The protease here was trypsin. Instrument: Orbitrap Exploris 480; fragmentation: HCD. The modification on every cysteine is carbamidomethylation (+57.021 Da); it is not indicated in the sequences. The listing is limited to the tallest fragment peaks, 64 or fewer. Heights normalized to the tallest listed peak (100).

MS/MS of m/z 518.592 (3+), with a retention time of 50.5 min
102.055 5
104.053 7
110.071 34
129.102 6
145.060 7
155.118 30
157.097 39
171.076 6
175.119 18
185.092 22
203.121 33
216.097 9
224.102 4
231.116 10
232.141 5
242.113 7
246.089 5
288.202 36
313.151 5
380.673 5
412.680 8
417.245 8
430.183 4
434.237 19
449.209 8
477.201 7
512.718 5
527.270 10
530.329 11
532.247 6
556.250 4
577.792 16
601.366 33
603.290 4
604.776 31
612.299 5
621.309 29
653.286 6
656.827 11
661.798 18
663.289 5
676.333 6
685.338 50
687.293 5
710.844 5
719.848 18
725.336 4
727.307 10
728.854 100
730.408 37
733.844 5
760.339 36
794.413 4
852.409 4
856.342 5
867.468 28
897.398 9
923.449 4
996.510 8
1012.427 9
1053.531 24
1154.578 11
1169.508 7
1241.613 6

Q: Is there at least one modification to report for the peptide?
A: No modifications to list.

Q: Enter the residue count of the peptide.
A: 15 residues in total.

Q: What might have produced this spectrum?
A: {"PSGASTGEHEALELR": 0.99}

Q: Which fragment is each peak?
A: y1 (175.12) | y2 (288.20) | y3 (417.25) | y4 (530.33) | y5 (601.37) | y6 (730.41) | y7 (867.47) | y7++ (434.24) | y8 (996.51) | y9 (1053.53) | y9++ (527.27) | y10 (1154.58) | y10++ (577.79) | y11 (1241.61) | y11++ (621.31) | y12++ (656.83) | y13++ (685.34) | y14++ (728.85) | b2 (185.09) | b3 (242.11) | b4 (313.15) | b8 (687.29) | b9++ (412.68) | b10++ (477.20) | b11++ (512.72) | y11-H2O++ (612.30) | y13-H2O++ (676.33) | y14-H2O++ (719.85) | b3-H2O (224.10) | a2 (157.10) | int(SG) (145.06) | int(SGA) (216.10) | immonium E (102.06) | immonium H (110.07)

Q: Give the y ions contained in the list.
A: y1, y2, y3, y4, y5, y6, y7, y8, y9, y10, y11, y12, y13 and y14.

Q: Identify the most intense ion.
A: m/z 728.854 is assigned as y14++, that is, the last 14 residues (SGASTGEHEALELR), charge 2+.